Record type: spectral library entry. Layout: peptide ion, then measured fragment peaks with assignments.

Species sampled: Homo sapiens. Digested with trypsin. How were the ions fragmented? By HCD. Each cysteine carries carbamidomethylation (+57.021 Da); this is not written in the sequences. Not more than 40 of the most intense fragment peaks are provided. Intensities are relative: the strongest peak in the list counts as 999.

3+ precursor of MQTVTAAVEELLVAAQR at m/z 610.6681
355.070 Th / 999
544.321 Th / 229 "y5"
239.095 Th / 191
299.062 Th / 188
445.252 Th / 162 "y4"
657.405 Th / 159 "y6"
373.081 Th / 120
415.037 Th / 80
374.215 Th / 76 "y3"
418.995 Th / 48
770.489 Th / 48 "y7"
1060.499 Th / 48 "b10"
102.056 Th / 45 "imm E"
167.056 Th / 44
259.093 Th / 43
221.084 Th / 42
802.414 Th / 41 "b8"
489.056 Th / 38
899.531 Th / 37 "y8"
1028.575 Th / 36 "y9"
285.010 Th / 36
703.344 Th / 36 "b7"
530.753 Th / 32
133.061 Th / 31
466.231 Th / 31
371.101 Th / 31
260.107 Th / 28 "b2"
175.119 Th / 28 "y1"
685.334 Th / 27 "b7-H2O"
784.402 Th / 27 "b8-H2O"
300.061 Th / 26
587.296 Th / 24
401.710 Th / 24
1042.489 Th / 21 "b10-H2O"
931.455 Th / 19 "b9"
303.177 Th / 18 "y2"
632.308 Th / 17 "b6"
104.053 Th / 16 "imm M"
1173.579 Th / 16 "b11"
240.095 Th / 14
Posterior probability: 0.99

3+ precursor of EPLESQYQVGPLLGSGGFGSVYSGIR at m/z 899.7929
1243.609 Th / 999 "y13"
838.443 Th / 556 "y8"
1099.554 Th / 423 "y11"
1131.533 Th / 422 "b10"
566.270 Th / 388
1074.511 Th / 360 "b9"
183.150 Th / 340 "int(PL-CO)"
595.320 Th / 317 "y5"
1186.585 Th / 308 "y12"
1042.532 Th / 301 "y10"
751.355 Th / 276
120.081 Th / 267 "imm F"
175.119 Th / 207 "y1"
975.442 Th / 204 "b8"
1056.499 Th / 200 "b9-H2O"
781.420 Th / 197 "y7"
829.372 Th / 173 "b7-H2O"
304.297 Th / 157
1356.684 Th / 149 "y14"
432.256 Th / 147 "y4"
614.797 Th / 141
878.435 Th / 138
985.508 Th / 138 "y9"
101.072 Th / 136 "imm Q"
136.076 Th / 125 "imm Y"
155.082 Th / 121 "int(GP)"
210.025 Th / 121
268.166 Th / 117 "int(GPL)"
1341.662 Th / 113 "b12"
345.225 Th / 111 "y3"
129.066 Th / 110
671.840 Th / 108
240.171 Th / 107
211.144 Th / 107 "int(PL)"
783.919 Th / 104 "y16++"
767.256 Th / 95
110.072 Th / 67
666.309 Th / 65 "b6-H2O"
669.844 Th / 61 "y14-H2O++"
240.098 Th / 61
Posterior probability: 0.99

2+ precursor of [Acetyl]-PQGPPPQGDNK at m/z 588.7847
112.076 Th / 999 "a1"
755.367 Th / 430 "y7"
909.442 Th / 334 "y9"
852.421 Th / 220 "y8"
139.086 Th / 198
658.314 Th / 183 "y6"
157.097 Th / 160
268.129 Th / 136 "b2"
1020.473 Th / 131 "y10-NH3"
240.134 Th / 106 "a2"
129.102 Th / 101 "y1-H2O"
325.150 Th / 97 "b3"
155.081 Th / 96 "int(GP)"
261.155 Th / 95 "y2"
433.203 Th / 73 "y4"
127.087 Th / 67 "int(GP-CO)"
226.118 Th / 61 "int(PQ)"
222.124 Th / 60
250.118 Th / 60 "b2-H2O"
495.219 Th / 58 "int(PPQGD)"
1019.487 Th / 50 "y10-H2O"
307.140 Th / 48 "b3-H2O"
737.355 Th / 47 "y7-H2O"
592.272 Th / 45 "int(PPPQGD)"
194.128 Th / 44
266.113 Th / 42
477.247 Th / 42 "int(PPPQG)"
627.272 Th / 39
147.113 Th / 36 "y1"
891.441 Th / 34
738.346 Th / 34 "y7-NH3"
422.206 Th / 31 "b4"
252.135 Th / 31 "int(GPP)"
398.168 Th / 30 "int(PQGD)"
892.425 Th / 30
323.173 Th / 30 "int(PPQ)"
641.291 Th / 30 "y6-NH3"
195.113 Th / 30 "int(PP)"
420.224 Th / 29 "int(PPPQ)"
283.139 Th / 29 "int(QGP)"
Posterior probability: 0.99

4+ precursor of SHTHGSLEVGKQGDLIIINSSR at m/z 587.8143
576.312 Th / 999 "y5"
689.396 Th / 767 "y6"
463.227 Th / 765 "y4"
773.886 Th / 422 "b15++"
830.429 Th / 298 "b16++"
948.456 Th / 238 "b9"
717.344 Th / 221 "b14++"
472.235 Th / 198
849.386 Th / 185 "b8"
693.318 Th / 171
806.403 Th / 151
199.181 Th / 137 "int(LI-CO)"
349.184 Th / 125 "y3"
764.881 Th / 124 "b15-H2O++"
368.176 Th / 116
225.099 Th / 115 "b2"
599.315 Th / 102
446.200 Th / 96 "y4-NH3"
816.428 Th / 96
425.196 Th / 95 "b8++"
759.887 Th / 91
821.423 Th / 79 "b16-H2O++"
1005.478 Th / 78 "b10"
1022.507 Th / 77
175.119 Th / 75 "y1"
712.400 Th / 73
887.471 Th / 73 "b17++ 13C"
720.345 Th / 71 "b7"
110.072 Th / 70 "imm H"
802.481 Th / 67 "y7"
708.338 Th / 63 "b14-H2O++"
227.176 Th / 61 "int(LI)"
751.378 Th / 60
886.966 Th / 59 "b17++"
607.260 Th / 58 "b6"
478.565 Th / 57 "b14+++"
622.284 Th / 52
326.146 Th / 51 "b3"
698.391 Th / 47
943.459 Th / 46
Posterior probability: 0.99